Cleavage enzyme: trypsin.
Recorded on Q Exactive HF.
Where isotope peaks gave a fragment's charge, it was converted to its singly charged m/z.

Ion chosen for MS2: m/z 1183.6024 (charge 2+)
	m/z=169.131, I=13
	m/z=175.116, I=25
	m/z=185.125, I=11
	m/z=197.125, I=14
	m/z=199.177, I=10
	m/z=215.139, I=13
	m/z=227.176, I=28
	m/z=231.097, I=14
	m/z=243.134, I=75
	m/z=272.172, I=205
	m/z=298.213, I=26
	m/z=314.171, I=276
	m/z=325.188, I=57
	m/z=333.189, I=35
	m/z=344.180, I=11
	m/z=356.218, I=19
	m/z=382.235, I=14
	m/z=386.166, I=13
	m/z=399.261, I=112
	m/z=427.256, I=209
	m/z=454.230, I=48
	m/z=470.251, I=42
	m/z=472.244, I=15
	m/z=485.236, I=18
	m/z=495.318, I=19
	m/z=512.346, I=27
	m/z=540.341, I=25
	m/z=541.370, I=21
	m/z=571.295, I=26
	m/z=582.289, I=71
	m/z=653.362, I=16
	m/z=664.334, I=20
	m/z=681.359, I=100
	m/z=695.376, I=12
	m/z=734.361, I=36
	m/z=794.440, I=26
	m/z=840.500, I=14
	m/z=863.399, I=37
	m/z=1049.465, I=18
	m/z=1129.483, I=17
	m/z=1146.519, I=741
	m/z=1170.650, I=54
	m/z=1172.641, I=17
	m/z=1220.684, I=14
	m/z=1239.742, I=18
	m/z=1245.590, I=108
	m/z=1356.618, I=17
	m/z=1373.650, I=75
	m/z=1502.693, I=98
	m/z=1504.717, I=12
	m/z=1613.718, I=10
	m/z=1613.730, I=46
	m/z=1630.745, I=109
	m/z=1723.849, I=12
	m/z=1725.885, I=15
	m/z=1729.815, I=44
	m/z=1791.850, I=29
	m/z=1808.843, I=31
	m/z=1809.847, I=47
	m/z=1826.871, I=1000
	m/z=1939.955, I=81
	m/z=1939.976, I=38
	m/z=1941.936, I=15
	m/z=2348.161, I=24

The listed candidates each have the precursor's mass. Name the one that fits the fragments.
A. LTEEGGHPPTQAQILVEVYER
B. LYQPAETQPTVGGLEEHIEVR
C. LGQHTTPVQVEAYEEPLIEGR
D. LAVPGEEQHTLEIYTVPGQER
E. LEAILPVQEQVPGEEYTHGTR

Candidate E. The matched b and y ions number 3 for A, 2 for B, 1 for C, 2 for D and 19 for E.

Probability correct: 0.99
Explained peaks:
333.19: y3
470.25: y4
571.30: y5
734.36: y6
863.40: y7
1049.47: y9
1146.52: y10
1245.59: y11
1373.65: y12
1502.69: y13
1630.75: y14
1729.82: y15
1826.87: y16
1939.96: y17
243.13: b2
314.17: b3
427.26: b4
540.34: b5
1220.68: b11
1129.48: y10-NH3
1356.62: y12-NH3
1613.72: y14-NH3
1808.84: y16-H2O
1809.85: y16-NH3
215.14: a2
399.26: a4
512.35: a5
227.18: internal-IL
298.21: internal-AIL
325.19: internal-PVQ
386.17: internal-QEQ
454.23: internal-PVQE
485.24: internal-VQEQ
582.29: internal-PVQEQ
681.36: internal-PVQEQV